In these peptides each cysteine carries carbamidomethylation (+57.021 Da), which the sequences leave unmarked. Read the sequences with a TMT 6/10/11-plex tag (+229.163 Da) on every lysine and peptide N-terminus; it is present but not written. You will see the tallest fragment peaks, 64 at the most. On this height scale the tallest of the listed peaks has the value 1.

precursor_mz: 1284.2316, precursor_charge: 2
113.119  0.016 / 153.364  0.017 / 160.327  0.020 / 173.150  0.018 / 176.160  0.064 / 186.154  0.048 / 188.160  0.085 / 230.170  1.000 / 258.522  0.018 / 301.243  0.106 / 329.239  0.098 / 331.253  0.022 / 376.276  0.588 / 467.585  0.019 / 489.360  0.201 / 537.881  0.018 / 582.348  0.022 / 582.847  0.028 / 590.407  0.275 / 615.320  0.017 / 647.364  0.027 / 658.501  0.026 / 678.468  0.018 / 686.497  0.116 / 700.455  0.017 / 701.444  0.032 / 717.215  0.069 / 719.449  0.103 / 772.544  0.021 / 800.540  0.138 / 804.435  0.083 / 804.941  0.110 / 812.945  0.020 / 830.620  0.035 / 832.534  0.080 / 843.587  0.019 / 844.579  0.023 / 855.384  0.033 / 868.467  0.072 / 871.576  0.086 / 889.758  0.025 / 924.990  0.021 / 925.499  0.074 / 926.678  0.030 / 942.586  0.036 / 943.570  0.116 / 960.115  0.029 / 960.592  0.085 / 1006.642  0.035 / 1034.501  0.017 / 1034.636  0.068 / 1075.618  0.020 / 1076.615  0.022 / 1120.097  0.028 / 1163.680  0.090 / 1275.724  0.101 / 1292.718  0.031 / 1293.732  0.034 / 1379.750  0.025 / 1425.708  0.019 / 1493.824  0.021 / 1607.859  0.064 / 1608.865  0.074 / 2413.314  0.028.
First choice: VKNAYEESLDQLETLK
Conf.: 0.99
Modified residues: only the fixed ones
Theoretical neutral mass: 2566.4463 Da
Precursor mass error: +0.9 ppm
Intensity explained: 80%
Backbone bonds with an ion: 15 of 15
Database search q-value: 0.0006
Precursor neutral mass: 2566.449 Da
Ion assignments:
230.170 cleaved tag
376.276 y_1
590.407 y_3
489.360 y_2
800.540 b_3
686.497 b_2
943.570 y_6-NH3
804.941 b_10²⁺ isotope
301.243 a_1
719.449 y_4
1275.724 y_9
329.239 b_1
1163.680 b_6
871.576 b_4
960.592 y_6
804.435 b_10²⁺
832.534 y_5
1608.865 b_10 isotope
868.467 b_11²⁺
1034.636 b_5
1607.859 b_10
942.586 y_6-H2O
1006.642 a_5
1293.732 b_7 isotope
701.444 y_4-H2O
1292.718 b_7
658.501 a_2
1379.750 b_8
1076.615 y_7 isotope
772.544 a_3
1075.618 y_7

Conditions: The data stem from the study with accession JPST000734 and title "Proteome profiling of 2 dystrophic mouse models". The analysed material came from Mus musculus. Recorded for this sample: strain: C57BL/6 background; material: tibialis anterior muscle; health: mixed: healthy and Duchenne muscular dystrophy models; time: 80 weeks of age; multiplexed genotypes: wild type, mdx, mdx52 (3 mice each); fraction: IEF fraction 49. Proteins were proteolysed with trypsin. Data were collected with HCD fragmentation on Q Exactive.